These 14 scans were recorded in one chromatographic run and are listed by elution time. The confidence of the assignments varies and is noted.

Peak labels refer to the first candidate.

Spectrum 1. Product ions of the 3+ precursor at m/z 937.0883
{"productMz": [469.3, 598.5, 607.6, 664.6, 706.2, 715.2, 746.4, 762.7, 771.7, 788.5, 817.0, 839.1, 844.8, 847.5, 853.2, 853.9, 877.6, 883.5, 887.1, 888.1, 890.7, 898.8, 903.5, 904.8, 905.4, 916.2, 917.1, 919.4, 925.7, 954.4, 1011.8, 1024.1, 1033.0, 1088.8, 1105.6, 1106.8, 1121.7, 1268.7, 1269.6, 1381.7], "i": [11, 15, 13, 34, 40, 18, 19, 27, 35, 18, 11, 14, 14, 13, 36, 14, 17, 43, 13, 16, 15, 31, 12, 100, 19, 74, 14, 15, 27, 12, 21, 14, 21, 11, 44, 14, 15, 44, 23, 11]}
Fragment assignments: b9++ 607.6, b10++ 664.6, b11-H2O++ 706.2, b11++ 715.2, b5 746.4, b12-H2O++ 762.7, b12++ 771.7, y7 788.5, b13++ 853.2, y8 903.5, b16++ 1011.8, y18++ 1033.0, y10 1105.6, y10 13C 1106.8, y11 1268.7, y11 13C 1269.6, y12 1381.7
Suggested sequence: (+229.16)-NASEDNHSENTLYSN(+0.98)DNGSNLQR
Probability: 80%
Alternative assignments: (+229.16)-NASEDNHSENTLYSNDN(+0.98)GSNLQR (5%); another sequence or form (15%)
Too few site-determining ions to place the modification firmly.
Observed mass: 2808.243 Da

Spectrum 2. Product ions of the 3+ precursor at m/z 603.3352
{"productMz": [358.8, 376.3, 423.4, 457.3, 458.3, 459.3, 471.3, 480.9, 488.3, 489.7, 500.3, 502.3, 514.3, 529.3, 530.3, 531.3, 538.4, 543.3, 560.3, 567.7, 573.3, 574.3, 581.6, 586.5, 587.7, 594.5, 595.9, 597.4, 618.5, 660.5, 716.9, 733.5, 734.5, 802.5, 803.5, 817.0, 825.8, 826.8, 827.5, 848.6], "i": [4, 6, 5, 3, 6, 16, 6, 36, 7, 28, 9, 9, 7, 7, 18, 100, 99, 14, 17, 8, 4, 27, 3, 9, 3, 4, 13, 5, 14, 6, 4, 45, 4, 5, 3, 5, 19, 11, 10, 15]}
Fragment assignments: y1 376.3, b3++ 423.4, b4++ 480.9, b5++ 538.4, b6++ 595.9, y3 618.5, b7++ 660.5, b8++ 716.9, y4 733.5, y4 13C 734.5, b3-H2O 827.5, y5 848.6
Suggested sequence: (+229.16)-K(+229.16)EEDN(+0.98)DEIK(+229.16)
Probability: 99%
Matched intensity: 42%
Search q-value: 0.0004
Observed mass: 1806.984 Da
Residues whose order the peaks leave open: K1-E3

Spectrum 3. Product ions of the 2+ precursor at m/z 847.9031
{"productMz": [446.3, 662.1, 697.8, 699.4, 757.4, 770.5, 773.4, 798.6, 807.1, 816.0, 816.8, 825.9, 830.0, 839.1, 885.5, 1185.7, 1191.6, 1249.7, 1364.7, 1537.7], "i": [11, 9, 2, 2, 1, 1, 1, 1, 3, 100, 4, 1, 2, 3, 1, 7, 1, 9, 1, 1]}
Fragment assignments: b2 446.3, y3 699.4, y4 798.6, prec-H2O++ 839.1, y8 1249.7, y9 1364.7
Suggested sequence: (+229.16)-TN(+0.98)GM(+15.99)C(+57.02)SVC(+57.02)YK(+229.16)
Probability: 85%
Alternative assignments: another sequence or form (15%)
Matched intensity: 17%
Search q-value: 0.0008
Observed mass: 1693.792 Da
Residues whose order the peaks leave open: G3-S6, C8-K10

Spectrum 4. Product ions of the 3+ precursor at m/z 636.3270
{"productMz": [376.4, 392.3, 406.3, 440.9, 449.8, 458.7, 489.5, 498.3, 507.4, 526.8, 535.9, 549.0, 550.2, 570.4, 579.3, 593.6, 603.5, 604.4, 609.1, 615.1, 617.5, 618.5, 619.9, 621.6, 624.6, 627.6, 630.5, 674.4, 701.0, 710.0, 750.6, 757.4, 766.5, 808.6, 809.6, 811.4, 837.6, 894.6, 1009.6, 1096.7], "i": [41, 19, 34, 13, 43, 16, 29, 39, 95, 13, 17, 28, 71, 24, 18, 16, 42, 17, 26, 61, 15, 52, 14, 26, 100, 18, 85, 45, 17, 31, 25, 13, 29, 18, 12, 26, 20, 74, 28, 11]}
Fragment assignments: y1 376.4, b5++ 406.3, b6-H2O++ 440.9, b6++ 449.8, y2 489.5, b7-H2O++ 498.3, b7++ 507.4, b8-H2O++ 526.8, b8++ 535.9, y8++ 549.0, b9-H2O++ 570.4, b9++ 579.3, y3 603.5, y3 13C 604.4, y9++ 617.5, prec-H2O+++ 630.5, b4 674.4, b11-H2O++ 701.0, b11++ 710.0, y4 750.6, b12-H2O++ 757.4, b12++ or y12-H2O++ 766.5, b5 811.4, y5 837.6, y6 894.6, y7 1009.6, y8 1096.7
Suggested sequence: (+229.16)-QNSDHSN(+0.98)GSFNLK(+229.16)
Probability: 98%
Matched intensity: 66%
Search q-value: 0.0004
Observed mass: 1905.959 Da
Residues whose order the peaks leave open: Q1-D4

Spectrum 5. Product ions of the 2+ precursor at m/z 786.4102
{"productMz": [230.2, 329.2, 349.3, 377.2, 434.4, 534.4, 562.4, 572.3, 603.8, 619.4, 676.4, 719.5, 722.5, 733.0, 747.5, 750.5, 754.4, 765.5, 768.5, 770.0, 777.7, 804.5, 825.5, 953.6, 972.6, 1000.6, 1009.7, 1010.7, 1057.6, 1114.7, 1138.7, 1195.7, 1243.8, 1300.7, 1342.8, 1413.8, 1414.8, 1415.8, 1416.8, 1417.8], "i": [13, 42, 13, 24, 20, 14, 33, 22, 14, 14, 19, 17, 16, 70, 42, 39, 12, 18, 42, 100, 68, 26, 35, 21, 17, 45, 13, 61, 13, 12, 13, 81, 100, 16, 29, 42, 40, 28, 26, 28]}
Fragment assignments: y3 329.2, a1 349.3, b1 377.2, b2 434.4, a3 534.4, b3 562.4, y6 572.3, b4 619.4, b5 676.4, a6 719.5, b6 747.5, y8 768.5, prec-H2O++ 777.7, b7 804.5, y9 825.5, y11 953.6, a9 972.6, b9 1000.6, y12 1010.7, b10 1057.6, b11 1114.7, y13 1138.7, y14 1195.7, b12 1243.8, b13 1300.7
Suggested sequence: (+229.16)-FGQGGAGPVGGQ(+0.98)GPR
Probability: 99%
Matched intensity: 62%
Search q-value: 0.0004
Observed mass: 1570.806 Da
Residues whose order the peaks leave open: P8-V9, P14-R15

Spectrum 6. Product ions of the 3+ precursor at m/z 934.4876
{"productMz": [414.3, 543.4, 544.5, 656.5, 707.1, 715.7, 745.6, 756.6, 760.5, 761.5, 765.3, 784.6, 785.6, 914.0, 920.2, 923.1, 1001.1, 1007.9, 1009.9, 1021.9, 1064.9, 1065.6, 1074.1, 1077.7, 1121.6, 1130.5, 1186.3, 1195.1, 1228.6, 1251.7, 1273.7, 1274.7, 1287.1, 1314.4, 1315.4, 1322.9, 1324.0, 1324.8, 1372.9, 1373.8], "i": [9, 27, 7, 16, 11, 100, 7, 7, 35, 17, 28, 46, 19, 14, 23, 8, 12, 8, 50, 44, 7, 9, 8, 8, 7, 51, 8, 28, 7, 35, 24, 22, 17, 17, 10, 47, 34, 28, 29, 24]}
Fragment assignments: b2 414.3, b3 543.4, b3 13C 544.5, b4 656.5, y13++ 715.7, y7 760.5, y7 13C 761.5, b12++ 765.3, b5 784.6, b5 13C 785.6, b15++ 914.0, y19++ 1009.9, b17++ 1021.9, y10 1077.7, y21++ 1130.5, y12 1273.7, y12 13C 1274.7, b23++ 1314.4, b11 1372.9, b11 13C 1373.8
Suggested sequence: (+229.16)-ALELQPSTSTDRPVTSEPTSQATR
Probability: 90%
Matched intensity: 64%
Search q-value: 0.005
Observed mass: 2800.441 Da
Specificity: one end was not made by the enzyme
Residues whose order the peaks leave open: A1-L2, P6-D11, P13-V14, S16-E17, P18-T23

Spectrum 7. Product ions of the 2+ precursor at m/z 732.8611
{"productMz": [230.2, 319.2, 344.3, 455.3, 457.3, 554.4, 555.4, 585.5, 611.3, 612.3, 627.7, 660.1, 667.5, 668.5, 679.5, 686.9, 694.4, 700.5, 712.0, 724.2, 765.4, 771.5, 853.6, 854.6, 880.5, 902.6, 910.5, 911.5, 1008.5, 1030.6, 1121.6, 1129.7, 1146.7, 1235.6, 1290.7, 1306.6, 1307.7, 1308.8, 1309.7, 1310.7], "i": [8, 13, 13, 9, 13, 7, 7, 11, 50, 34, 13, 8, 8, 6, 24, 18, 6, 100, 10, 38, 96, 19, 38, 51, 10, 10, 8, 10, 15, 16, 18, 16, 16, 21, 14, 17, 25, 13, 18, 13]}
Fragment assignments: b1 344.3, b2 457.3, b3 585.5, y5 694.4, b4 700.5, prec-H2O++ 724.2, y6 765.4, b5 771.5, y7 880.5, b6 902.6, y8 1008.5, y9 1121.6, b9 1290.7
Suggested sequence: (+229.16)-NLQDAMQ(+0.98)VC(+57.02)R
Probability: 90%
Matched intensity: 43%
Observed mass: 1463.708 Da
Residues whose order the peaks leave open: Q7-C9

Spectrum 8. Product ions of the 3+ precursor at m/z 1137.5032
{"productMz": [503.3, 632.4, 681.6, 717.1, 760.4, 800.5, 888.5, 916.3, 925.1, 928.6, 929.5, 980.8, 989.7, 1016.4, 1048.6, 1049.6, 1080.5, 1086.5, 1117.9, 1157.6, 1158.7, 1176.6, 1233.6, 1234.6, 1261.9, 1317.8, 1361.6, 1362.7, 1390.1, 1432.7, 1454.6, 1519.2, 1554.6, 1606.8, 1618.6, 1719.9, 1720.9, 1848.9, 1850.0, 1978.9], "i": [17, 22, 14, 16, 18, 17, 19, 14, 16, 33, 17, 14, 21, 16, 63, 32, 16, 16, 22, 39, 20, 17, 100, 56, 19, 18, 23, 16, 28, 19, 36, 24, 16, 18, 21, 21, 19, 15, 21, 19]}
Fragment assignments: y4 503.3, y5 632.4, y11++ 681.6, y12++ 717.1, y6 760.4, b6 800.5, y7 888.5, b15++ 925.1, b7 928.6, b7 13C 929.5, b16-H2O++ 980.8, b16++ 989.7, y8 1048.6, y8 13C 1049.6, b9 1086.5, b19++ or y18-H2O++ 1117.9, b10 1157.6, b10 13C 1158.7, y9 1176.6, y10 1233.6, y10 13C 1234.6, b21++ 1261.9, b11 1317.8, y11 1361.6, y11 13C 1362.7, b23++ 1390.1, y12 1432.7, b24++ 1454.6, b26++ 1554.6, b13 1606.8, b27++ 1618.6, b14 1719.9, b14 13C 1720.9, b15 1848.9, b15 13C 1850.0
Suggested sequence: (+229.16)-SLSGPEQGTAC(+57.02)C(+57.02)ELEEAQGQC(+57.02)QQEEAQR selected as M+1
Probability: 95%
Matched intensity: 91%
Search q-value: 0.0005
Observed mass: 3409.488 Da (M+1 peak)
Residues whose order the peaks leave open: S1-E6, G8-T9, C12-E13, E25-A26

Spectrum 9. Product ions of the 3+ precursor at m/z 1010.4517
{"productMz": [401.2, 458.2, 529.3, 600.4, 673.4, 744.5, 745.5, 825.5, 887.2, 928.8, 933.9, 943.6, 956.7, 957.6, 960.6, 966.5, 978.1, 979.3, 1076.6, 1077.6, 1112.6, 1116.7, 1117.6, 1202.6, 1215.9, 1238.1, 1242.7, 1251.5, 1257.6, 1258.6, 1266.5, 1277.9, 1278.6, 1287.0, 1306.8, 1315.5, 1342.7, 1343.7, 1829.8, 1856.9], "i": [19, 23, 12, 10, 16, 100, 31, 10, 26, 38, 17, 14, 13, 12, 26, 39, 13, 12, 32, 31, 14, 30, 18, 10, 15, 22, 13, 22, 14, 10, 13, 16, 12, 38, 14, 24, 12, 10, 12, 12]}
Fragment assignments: y4 401.2, y5 458.2, y6 529.3, y7 600.4, b5 673.4, b6 744.5, b6 13C 745.5, y10 825.5, b15++ 887.2, b16-H3PO4++ 928.8, b8 956.7, y13 1076.6, b9 1116.7, b9 13C 1117.6, b22++ 1215.9, b23++ 1251.5, y14 1257.6, y14 13C 1258.6, b25-H3PO4++ 1266.5, b24-H2O++ 1277.9, b24++ 1287.0, b25++ 1315.5, b11 1342.7, b11 13C 1343.7
Suggested sequence: (+229.16)-VSADAAPDC(+57.02)PETSNQT(+79.97)PPGPGAAAGPGID
Probability: 50%
Alternative assignments: (+229.16)-VSADAAPDC(+57.02)PETS(+79.97)NQTPPGPGAAAGPGID (30%); (+229.16)-VSADAAPDC(+57.02)PET(+79.97)SNQTPPGPGAAAGPGID (5%); another sequence or form (15%)
Too few site-determining ions to place the modification firmly.
Observed mass: 3028.333 Da

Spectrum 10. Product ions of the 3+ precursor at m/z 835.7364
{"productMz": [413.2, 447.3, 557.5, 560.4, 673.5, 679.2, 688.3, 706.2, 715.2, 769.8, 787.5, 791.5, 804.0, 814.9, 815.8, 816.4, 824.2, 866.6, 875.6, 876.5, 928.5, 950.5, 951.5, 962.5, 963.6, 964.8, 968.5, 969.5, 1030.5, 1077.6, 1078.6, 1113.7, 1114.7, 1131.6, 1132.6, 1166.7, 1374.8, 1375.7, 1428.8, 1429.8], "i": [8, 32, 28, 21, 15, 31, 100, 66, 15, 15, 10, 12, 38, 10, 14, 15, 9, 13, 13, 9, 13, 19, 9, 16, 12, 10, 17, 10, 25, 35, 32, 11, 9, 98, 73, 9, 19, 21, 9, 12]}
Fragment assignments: y4 447.3, y5 560.4, y6 673.5, y13++ 688.3, b11-H2O++ 706.2, b11++ 715.2, y14++ 769.8, y15-H2O++ 804.0, y8 875.6, y8 13C 876.5, b7-H2O 950.5, y9 962.5, y9 13C 963.6, b7 968.5, b7 13C 969.5, y10 1077.6, b19-H2O++ or b8-H2O 1113.7, b8 1131.6, b8 13C 1132.6, y13 1374.8, b11 1428.8
Suggested sequence: (+229.16)-FQSDSSSYPTVDSN(+0.98)SLLGQSR
Probability: 80%
Alternative assignments: another sequence or form (20%)
Observed mass: 2504.187 Da

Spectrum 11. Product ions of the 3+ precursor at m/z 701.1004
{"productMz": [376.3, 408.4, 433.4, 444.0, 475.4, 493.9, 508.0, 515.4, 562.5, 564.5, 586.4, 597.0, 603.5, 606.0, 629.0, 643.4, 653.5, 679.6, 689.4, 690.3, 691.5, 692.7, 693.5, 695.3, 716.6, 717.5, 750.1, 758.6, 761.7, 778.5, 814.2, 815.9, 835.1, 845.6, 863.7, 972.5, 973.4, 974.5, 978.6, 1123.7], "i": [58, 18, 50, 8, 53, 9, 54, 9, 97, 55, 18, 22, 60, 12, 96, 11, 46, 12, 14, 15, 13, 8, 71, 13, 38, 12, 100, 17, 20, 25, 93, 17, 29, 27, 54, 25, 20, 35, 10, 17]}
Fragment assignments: y1 376.3, b3++ 408.4, b4++ 444.0, y2 475.4, b5++ 508.0, b6++ 564.5, y3-NH3 586.4, y3 603.5, b7++ 629.0, b8++ 693.5, prec-H2O+++ 695.3, y4 716.6, y4 13C 717.5, b9++ 750.1, b10++ 814.2, y5 845.6, b11++ 863.7, y6 974.5
Suggested sequence: (+229.16)-K(+229.16)VEAQLQ(+0.98)ELQVK(+229.16)
Probability: 90%
Alternative assignments: (+229.16)-K(+229.16)VEAQ(+0.98)LQELQVK(+229.16) (5%)
Too few site-determining ions to place the modification firmly.
Matched intensity: 63%
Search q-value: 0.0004
Observed mass: 2100.279 Da
Residues whose order the peaks leave open: K1-E3

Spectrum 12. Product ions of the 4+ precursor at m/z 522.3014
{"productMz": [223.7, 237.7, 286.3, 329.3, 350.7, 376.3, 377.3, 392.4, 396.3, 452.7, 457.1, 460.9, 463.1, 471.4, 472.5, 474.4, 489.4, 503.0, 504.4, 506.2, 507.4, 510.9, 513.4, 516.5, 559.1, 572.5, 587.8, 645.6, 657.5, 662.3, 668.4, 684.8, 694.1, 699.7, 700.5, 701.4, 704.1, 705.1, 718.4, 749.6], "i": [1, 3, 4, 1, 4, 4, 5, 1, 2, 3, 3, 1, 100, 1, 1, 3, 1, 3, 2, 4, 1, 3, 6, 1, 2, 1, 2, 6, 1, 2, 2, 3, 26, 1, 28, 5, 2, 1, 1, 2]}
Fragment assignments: y1 376.3, b1 377.3, y11+++ 463.1, b2 474.4, y7++ 503.0, y12+++ 506.2, y10++ 645.6, y11++ 694.1, b4 700.5, b4 13C 701.4
Suggested sequence: (+229.16)-FPPEPN(+0.98)GILHIGHAK(+229.16)
Probability: 95%
Matched intensity: 75%
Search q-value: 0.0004
Observed mass: 2085.176 Da
Residues whose order the peaks leave open: N6-I8, L9-A14

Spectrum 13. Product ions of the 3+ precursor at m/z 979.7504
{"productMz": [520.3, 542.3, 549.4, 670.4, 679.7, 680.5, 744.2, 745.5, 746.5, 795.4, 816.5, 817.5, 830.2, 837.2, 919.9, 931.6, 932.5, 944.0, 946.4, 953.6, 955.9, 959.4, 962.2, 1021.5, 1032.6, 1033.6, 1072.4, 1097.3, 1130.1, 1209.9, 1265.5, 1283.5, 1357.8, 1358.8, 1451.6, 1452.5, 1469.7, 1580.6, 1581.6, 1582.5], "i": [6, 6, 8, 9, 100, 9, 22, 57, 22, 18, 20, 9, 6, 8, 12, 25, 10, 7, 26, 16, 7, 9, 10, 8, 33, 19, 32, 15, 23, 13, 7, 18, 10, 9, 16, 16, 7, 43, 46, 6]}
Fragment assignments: b5 520.3, y5 549.4, y13-H2O++ 670.4, y13++ 679.7, y14++ 744.2, y7 745.5, y7 13C 746.5, b7 795.4, y8 816.5, y8 13C 817.5, y15++ 837.2, y9 931.6, y9 13C 932.5, b16++ 953.6, y17++ 959.4, b9 1021.5, y10 1032.6, y10 13C 1033.6, y19++ 1072.4, b19++ 1097.3, y21++ 1209.9, b11 1265.5, y22++ 1283.5, y13 1357.8, y13 13C 1358.8, b12 1451.6, b12 13C 1452.5, y14-NH3 1469.7, b13 1580.6, b13 13C 1581.6
Suggested sequence: GEDAFC(+57.02)DPEDEWEPDITDAPVSSLSR
Probability: 99%
Matched intensity: 85%
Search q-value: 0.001
Observed mass: 2936.229 Da
Residues whose order the peaks leave open: G1-A4, C6-D7, P8-E9, D10-E11, P14-I16, P20-V21, S22-R26

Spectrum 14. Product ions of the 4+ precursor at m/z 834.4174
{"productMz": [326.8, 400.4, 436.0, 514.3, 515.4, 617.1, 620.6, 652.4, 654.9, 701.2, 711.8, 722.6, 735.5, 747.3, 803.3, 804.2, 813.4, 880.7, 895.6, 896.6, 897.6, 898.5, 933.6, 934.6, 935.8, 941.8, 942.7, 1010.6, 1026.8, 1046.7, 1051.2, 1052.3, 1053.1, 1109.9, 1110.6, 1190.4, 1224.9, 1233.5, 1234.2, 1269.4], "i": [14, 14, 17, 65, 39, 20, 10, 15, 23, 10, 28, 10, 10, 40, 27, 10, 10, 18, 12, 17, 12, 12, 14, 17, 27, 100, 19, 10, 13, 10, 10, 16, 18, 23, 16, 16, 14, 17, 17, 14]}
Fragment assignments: b4++ 326.8, b5++ 400.4, b6++ 436.0, y4 514.3, b9++ 617.1, b4 652.4, b14++ 880.7, y19++ 1052.3, y20++ 1109.9, y22++ 1233.5
Suggested sequence: (+229.16)-TALHFASC(+57.02)N(+0.98)GNDQIVQLLLDHGADPNQR
Probability: 40%
Alternative assignments: another sequence or form (60%)
Observed mass: 3333.640 Da

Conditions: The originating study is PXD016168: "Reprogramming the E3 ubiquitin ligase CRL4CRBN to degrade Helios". Sample origin: Homo sapiens. Conditions of this sample: run type: fraction series; strain: Jurkat; material: cells; health: T-cell acute lymphoblastic leukemia cell line; time: 4 hours; tmt channels: vehicle (DMSO) x3, ALV1 1 µM, ALV2 1 µM; fraction: 21. Digestion of the proteins employed trypsin. Instrument = Orbitrap Fusion Lumos; fragmentation = CID. MS2 resolution: low (0.5 m/z tolerance).